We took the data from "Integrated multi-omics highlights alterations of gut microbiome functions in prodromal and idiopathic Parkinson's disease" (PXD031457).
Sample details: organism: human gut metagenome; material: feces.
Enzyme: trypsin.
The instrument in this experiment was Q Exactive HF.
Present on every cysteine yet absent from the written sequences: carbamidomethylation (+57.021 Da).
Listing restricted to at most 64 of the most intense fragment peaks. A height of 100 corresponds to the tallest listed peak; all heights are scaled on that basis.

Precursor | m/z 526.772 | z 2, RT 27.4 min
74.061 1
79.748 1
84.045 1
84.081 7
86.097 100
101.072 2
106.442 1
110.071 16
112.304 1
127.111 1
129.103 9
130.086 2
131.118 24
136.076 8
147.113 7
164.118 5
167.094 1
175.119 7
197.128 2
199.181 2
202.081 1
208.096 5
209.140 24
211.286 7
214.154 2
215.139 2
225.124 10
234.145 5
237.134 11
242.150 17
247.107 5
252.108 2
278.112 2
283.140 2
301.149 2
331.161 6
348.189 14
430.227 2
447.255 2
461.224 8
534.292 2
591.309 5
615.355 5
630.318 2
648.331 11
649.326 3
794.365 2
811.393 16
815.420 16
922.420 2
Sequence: IQYGGSVNSK 99%
Mods: none; Explained intensity: 64%; Cleavages seen: 8 of 9; Measured neutral mass: 1051.529 Da; Order not shown by the fragments: I1-Q2
Annotated peaks: {"immonium Q-NH3": 84.045, "immonium K-NH3": 84.081, "immonium L/I": 86.097, "immonium Q": 101.072, "y1-H2O": 129.103, "y1-NH3": 130.086, "immonium Y": 136.076, "y1": 147.113, "int(NS)": 202.081, "a2": 214.154, "b2-NH3": 225.124, "y2": 234.145, "b2": 242.150, "int(YGG)": 278.112, "int(SVN-H2O)": 283.140, "int(SVN)": 301.149, "y3-NH3": 331.161, "y3": 348.189, "y4-NH3": 430.227, "y4": 447.255, "y9-H2O++": 461.224, "y5": 534.292, "y6": 591.309, "y7-H2O": 630.318, "y7": 648.331, "y8-NH3": 794.365, "y8": 811.393, "y9-NH3": 922.420}